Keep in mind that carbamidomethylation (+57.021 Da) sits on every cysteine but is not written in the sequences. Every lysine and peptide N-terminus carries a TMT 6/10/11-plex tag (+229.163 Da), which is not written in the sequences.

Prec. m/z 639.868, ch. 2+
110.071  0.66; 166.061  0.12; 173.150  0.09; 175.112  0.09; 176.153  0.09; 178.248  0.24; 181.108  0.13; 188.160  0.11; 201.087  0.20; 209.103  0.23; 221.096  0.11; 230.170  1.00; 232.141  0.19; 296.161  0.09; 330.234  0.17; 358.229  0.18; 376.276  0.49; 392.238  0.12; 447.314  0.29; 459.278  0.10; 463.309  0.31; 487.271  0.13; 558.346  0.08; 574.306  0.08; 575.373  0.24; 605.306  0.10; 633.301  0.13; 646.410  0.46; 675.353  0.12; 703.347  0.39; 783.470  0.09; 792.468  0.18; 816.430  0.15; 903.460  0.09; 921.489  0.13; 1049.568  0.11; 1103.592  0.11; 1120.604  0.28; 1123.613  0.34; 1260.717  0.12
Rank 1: QESEISK
How sure: 0.98
Matched intensity: 41%
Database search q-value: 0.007
From protein: Adaptin ear-binding coat-associated protein 1 (NECAP1, Q8NC96)
Species: Homo sapiens
Observed mass: 1277.721 Da
Stretches of unproven order: none
Interpreted peaks: 230.170 -> cleaved tag, 376.276 -> y1, 703.347 -> b4, 463.309 -> y2, 358.229 -> b1, 792.468 -> y5, 330.234 -> a1, 816.430 -> b5, 487.271 -> b2, 675.353 -> a4, 459.278 -> a2, 903.460 -> b6, 574.306 -> b3

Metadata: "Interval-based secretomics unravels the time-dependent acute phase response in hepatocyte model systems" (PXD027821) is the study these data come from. The sample was obtained from Homo sapiens. Sample details: material: secretome (cell culture supernatant). Protein digestion was performed with trypsin. Instrument used: Q Exactive.